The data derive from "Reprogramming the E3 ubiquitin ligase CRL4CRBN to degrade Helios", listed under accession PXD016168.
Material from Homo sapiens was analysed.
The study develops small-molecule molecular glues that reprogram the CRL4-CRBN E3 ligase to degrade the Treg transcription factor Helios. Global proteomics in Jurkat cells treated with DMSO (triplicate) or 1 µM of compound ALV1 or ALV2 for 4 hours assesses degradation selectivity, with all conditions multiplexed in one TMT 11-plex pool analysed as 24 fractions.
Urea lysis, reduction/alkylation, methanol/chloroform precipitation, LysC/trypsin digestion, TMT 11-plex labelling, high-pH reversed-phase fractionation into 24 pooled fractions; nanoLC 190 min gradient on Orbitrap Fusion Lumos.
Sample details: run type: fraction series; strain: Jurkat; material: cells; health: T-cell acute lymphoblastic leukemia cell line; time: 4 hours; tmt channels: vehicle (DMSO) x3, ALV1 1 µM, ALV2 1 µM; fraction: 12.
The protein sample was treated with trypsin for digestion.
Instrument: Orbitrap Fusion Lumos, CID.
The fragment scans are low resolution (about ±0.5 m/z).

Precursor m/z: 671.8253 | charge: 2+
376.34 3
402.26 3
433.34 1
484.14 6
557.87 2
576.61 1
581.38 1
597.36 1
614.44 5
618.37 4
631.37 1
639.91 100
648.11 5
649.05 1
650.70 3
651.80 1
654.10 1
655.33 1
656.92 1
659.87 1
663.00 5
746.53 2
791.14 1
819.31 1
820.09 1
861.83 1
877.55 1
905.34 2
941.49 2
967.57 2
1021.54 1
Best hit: [+229.1629]-GDC[+57.0215]LAFQM[+15.9949]R
Est. probability: 90%
Other possibilities: none in contention
PTMs: a TMT 6/10/11-plex tag on the N-terminus, carbamidomethylation on C3 and oxidation on M8; Mass error: -0.9 ppm; Cleavages seen: 2 of 8; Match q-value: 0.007; Protein match: ADP-ribosylation factor-like protein 6-interacting protein 4 (ARL6IP4, Q66PJ3); Organism: Homo sapiens; Observed mass: 1341.636 Da; Order taken from the database: G1-D2, C3-A5, F6-R9
Peak annotations:
941.49 y7
402.26 b2
746.53 b5
663.00 parent-H2O²⁺